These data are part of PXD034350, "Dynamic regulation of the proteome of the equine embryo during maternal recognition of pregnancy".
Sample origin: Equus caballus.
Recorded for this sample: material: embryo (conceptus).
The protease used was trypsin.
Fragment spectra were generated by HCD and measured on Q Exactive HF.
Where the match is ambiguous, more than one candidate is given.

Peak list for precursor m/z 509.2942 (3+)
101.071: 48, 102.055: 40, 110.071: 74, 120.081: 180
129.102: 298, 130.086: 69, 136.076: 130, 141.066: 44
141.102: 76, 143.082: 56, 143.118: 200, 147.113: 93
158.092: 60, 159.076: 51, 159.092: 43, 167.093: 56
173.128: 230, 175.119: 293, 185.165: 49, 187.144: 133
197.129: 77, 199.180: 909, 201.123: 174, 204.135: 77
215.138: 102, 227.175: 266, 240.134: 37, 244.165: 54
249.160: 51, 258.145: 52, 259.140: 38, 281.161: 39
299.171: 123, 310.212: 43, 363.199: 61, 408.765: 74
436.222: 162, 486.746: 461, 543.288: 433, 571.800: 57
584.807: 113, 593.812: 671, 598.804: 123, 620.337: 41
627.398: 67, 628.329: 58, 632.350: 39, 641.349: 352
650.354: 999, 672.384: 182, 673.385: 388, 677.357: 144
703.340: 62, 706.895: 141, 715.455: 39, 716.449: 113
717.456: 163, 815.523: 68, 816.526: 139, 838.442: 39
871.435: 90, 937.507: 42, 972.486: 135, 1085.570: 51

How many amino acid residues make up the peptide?
Peptide length = 14 residues.

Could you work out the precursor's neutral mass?
1524.861 Da, the result of (m/z minus 1.00728) times 3.

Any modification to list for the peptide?
Yes, report carbamidomethylation on H7.

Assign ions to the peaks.
ion	m/z
y12(2+)	650.35
a2	199.18
y11(2+)	593.81
y9(2+)	486.75
y10(2+)	543.29
y12-H2O(2+)	641.35
y1	175.12
b2	227.18
y8(2+)	436.22
y7	677.36
y13(2+)	706.90
y9	972.49
LT-CO internal	187.14
y11-H2O(2+)	584.81
LT internal	215.14
y8	871.44
LT-H2O internal	197.13
imm H	110.07
y3	363.20
y1-NH3	158.09
SAV internal	258.15
SA internal	159.08
y10	1085.57
SA-H2O internal	141.07
y6	620.34
y2-NH3	259.14
SAV-H2O internal	240.13

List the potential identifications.
* LILTLTH[+57.0215]GSAVSTR [90%]